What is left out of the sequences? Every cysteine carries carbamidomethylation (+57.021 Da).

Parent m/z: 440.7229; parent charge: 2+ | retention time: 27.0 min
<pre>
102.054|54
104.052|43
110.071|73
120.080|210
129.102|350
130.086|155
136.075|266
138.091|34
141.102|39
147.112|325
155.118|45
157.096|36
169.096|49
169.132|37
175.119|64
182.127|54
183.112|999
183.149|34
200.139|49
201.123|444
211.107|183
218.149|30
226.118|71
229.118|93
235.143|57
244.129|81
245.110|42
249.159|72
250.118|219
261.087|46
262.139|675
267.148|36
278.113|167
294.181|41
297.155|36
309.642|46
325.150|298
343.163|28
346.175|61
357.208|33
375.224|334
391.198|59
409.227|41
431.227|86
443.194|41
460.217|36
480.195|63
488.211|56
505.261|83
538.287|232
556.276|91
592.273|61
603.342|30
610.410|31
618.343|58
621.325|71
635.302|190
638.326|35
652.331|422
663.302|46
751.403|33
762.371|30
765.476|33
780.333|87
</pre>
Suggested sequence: EVNYIDK
Chance of being right: 99%
Precursor error: -2.9 ppm | Matched intensity: 60% | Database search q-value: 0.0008 | Species: Homo sapiens | Precursor neutral mass: 879.431 Da | Order taken from the database: none
Peak labels: 262.139 = y2+ | 201.123 = a2+ | 652.331 = y5+ | 129.102 = y1-H2O+ | 375.224 = y3+ | 147.112 = y1+ | 325.150 = b3-H2O+ | 136.075 = Y immonium | 538.287 = y4+ | 250.118 = int NY-CO | 635.302 = y5-NH3+ | 211.107 = b2-H2O+ | 278.113 = int NY | 130.086 = y1-NH3+ | 229.118 = b2+ | 244.129 = y2-H2O+ | 391.198 = int NYI | 488.211 = b4-H2O+ | 102.054 = a1+ | 245.110 = y2-NH3+ | 751.403 = y6+ | 357.208 = y3-H2O+ | 343.163 = b3+

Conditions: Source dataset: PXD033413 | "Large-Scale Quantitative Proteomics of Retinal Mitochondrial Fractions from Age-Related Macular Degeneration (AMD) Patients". Taxonomy: Homo sapiens. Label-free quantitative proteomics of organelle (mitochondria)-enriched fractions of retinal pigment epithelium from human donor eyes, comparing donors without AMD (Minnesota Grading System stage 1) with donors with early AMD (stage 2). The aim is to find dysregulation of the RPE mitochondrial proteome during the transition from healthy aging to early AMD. Conditions of this sample: material: retinal pigment epithelium, organelle-enriched fraction; clinical group: early AMD (Minnesota Grading System stage 2). The peptides result from digestion with trypsin. Tandem mass spectra were obtained on Orbitrap Fusion Lumos.